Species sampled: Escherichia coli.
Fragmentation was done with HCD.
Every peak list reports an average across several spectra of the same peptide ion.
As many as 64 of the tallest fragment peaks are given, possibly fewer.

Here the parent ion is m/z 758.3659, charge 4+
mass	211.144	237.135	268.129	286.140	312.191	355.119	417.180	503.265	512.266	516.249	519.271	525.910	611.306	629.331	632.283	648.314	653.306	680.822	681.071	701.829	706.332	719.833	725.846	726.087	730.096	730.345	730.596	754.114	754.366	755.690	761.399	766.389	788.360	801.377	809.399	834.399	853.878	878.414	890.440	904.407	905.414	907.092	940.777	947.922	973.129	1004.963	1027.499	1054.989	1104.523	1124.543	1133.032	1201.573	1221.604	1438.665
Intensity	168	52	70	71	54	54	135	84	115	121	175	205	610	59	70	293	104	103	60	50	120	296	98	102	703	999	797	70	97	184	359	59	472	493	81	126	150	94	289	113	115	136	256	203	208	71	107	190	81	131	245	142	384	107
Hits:
* IPTSMVHGVTLSTMHGC(cam)PPHEIEAIC(cam)R [0.99]
Calculated mass: 3029.4344 Da
Share of listed intensity explained: 92%
Protein match: Putative oxidoreductase YgfK (ygfK, Q46811)
Location: 215-241
Species: Escherichia coli
Order taken from the database: S4-M5, G16-C17, A24-R27
Fragment annotation: 211.144 (b2) | 237.135 (internal VH) | 268.129 (internal PTS-18) | 286.140 (internal PTS) | 312.191 (b3) | 355.119 (internal HGC(cam)) | 417.180 (internal PTSM) | 503.265 (b10-18(2+)) | 512.266 (b10(2+)) | 516.249 (internal PTSMV) | 519.271 (y4) | 525.910 (y13(3+)) | 611.306 (y10(2+)) | 629.331 (b6) | 632.283 (y16(3+)) | 648.314 (y5) | 653.306 (internal PTSMVH) | 719.833 (y12(2+)) | 730.096 (y26(4+)) | 730.345 (y26(4+) iso1) | 730.596 (y26(4+) iso2) | 754.114 (p-17(4+)) | 754.366 (p-17(4+) iso1) | 755.690 (y20(3+)) | 761.399 (y6) | 766.389 (b7) | 788.360 (y13(2+)) | 801.377 (y21(3+)) | 834.399 (y22(3+)) | 853.878 (y14(2+)) | 890.440 (y7) | 904.407 (y15(2+)) | 907.092 (y24(3+)) | 940.777 (y25(3+)) | 947.922 (y16(2+)) | 973.129 (y26(3+)) | 1027.499 (y8) | 1054.989 (y18(2+)) | 1104.523 (y19(2+)) | 1124.543 (y9) | 1133.032 (y20(2+)) | 1201.573 (y21(2+)) | 1221.604 (y10) | 1438.665 (y12)